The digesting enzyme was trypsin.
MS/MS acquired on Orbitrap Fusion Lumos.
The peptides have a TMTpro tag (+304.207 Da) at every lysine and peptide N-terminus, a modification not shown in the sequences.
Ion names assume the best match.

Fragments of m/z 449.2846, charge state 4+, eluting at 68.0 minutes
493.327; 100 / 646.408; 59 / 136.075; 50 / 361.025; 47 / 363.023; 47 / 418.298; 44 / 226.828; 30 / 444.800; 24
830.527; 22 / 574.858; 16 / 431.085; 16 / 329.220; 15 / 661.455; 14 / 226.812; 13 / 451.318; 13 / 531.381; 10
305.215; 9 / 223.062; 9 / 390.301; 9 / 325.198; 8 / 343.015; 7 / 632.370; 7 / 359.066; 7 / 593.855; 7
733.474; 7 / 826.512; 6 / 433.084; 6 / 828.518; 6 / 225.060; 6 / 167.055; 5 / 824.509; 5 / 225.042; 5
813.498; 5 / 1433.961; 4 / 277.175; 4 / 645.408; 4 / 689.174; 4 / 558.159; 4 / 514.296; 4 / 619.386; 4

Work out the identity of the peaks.
y1 = 451.32 | y3 = 661.46 | y5(2+) = 444.80 | y6(2+) = 493.33 | y6(3+) = 329.22 | y7(2+) = 574.86 | y8(2+) = 632.37 | b1 = 418.30 | b2 = 531.38 | b3 = 646.41 | a1 = 390.30 | internal-PAR = 325.20 | imm Y = 136.08 | whole tag = 305.22

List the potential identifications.
ILDYPARPLK [confident, 99%]

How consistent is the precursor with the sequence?
The computed m/z is 449.2838; the error is therefore +1.8 ppm.

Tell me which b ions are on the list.
b1, b2 and b3.

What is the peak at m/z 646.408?
The ion observed at m/z 646.408 is b3. It represents the first 3 residues (ILD), charge 1+.